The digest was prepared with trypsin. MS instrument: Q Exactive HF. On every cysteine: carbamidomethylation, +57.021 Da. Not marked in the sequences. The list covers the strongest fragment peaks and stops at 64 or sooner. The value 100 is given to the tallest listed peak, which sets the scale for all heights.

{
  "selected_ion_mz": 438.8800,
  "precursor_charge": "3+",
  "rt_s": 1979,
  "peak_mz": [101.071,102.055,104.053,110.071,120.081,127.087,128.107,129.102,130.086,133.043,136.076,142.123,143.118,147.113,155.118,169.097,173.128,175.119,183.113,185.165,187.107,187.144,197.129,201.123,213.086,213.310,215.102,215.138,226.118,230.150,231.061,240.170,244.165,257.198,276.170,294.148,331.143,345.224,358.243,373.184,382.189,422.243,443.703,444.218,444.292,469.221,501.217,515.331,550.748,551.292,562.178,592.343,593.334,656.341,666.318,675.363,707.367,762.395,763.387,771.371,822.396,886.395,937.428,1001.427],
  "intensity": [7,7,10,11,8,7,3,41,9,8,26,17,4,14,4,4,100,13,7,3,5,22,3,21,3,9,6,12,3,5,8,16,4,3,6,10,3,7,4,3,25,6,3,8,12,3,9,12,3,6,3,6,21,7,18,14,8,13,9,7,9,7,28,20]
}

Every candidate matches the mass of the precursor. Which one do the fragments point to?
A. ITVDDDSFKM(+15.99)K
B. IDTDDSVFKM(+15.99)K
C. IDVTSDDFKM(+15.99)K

Pick A, ITVDDDSFKM(+15.99)K.

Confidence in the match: 0.99
Fragment assignments: y1-H2O = 129.102, y8-CH4SO = 937.428, a2 = 187.144, y8 = 1001.427, y1 = 147.113, b2 = 215.138, M immonium = 104.053, y2 = 294.148, y7-CH4SO = 822.396, y8 2+ = 501.217, y1-NH3 = 130.086, F immonium = 120.081, y7 = 886.395, y5 = 656.341, y6 = 771.371, y5-CH4SO = 592.343, y3 = 422.243, y2-CH4SO = 230.150, y3-CH4SO = 358.243, b2-H2O = 197.129, y9 2+ = 550.748, y8-CH4SO 2+ = 469.221, y7 2+ = 443.703